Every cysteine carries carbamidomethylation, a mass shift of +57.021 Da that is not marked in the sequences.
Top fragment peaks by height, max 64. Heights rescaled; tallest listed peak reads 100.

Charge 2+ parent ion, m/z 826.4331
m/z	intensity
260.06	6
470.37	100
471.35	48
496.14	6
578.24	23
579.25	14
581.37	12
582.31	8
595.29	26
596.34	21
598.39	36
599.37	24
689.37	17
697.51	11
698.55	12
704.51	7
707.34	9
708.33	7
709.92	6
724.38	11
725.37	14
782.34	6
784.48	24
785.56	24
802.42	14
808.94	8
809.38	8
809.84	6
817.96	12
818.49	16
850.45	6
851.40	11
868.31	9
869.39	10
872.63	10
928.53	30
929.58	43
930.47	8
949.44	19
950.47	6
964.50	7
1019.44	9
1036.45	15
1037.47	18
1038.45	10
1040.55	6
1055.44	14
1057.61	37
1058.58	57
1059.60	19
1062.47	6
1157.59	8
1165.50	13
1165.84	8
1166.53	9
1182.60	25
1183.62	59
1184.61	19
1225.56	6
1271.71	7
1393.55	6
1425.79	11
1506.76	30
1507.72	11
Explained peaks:
* 260.06 = y(2)+
* 470.37 = y(4)+
* 598.39 = y(5)+
* 697.51 = y(6)+
* 784.48 = y(7)+
* 928.53 = y(9)+
* 1057.61 = y(10)+
* 496.14 = b(4)+
* 595.29 = b(5)+
* 724.38 = b(6)+
* 868.31 = b(8)+
* 1182.60 = b(11)+
* 581.37 = y(5)-NH3+
* 1040.55 = y(10)-NH3+
* 578.24 = b(5)-NH3+
* 707.34 = b(6)-NH3+
* 850.45 = b(8)-H2O+
* 851.40 = b(8)-NH3+
* 1036.45 = b(10)-H2O+
* 1037.47 = b(10)-NH3+
* 1165.50 = b(11)-NH3+
* 1038.45 = b(10)-NH3+ isotope
Possible peptides:
- SFFNVEGSSVQPIIK | high, 99%
Error: -6.1 ppm
Intensity explained: 40%
Bond coverage: 8 of 14
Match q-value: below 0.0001
Source protein: Uncharacterized protein (AB1Y20_009519, A0AB34K4G8)
Precursor neutral mass: 1650.852 Da
Stretches of unproven order: S1-N4, G7-S8, P12-I13, I14-K15

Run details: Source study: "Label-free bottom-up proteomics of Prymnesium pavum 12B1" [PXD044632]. Biological source: Prymnesium parvum. Sample details: strain: 12B1; material: lyophilized cell pellet; extract: tryptic peptides (urea/SDS lysate). For digestion, trypsin was used. Peptides were fragmented with CID and the spectra were recorded on Orbitrap Fusion. Low-resolution MS/MS; allow 0.5 m/z on fragment masses.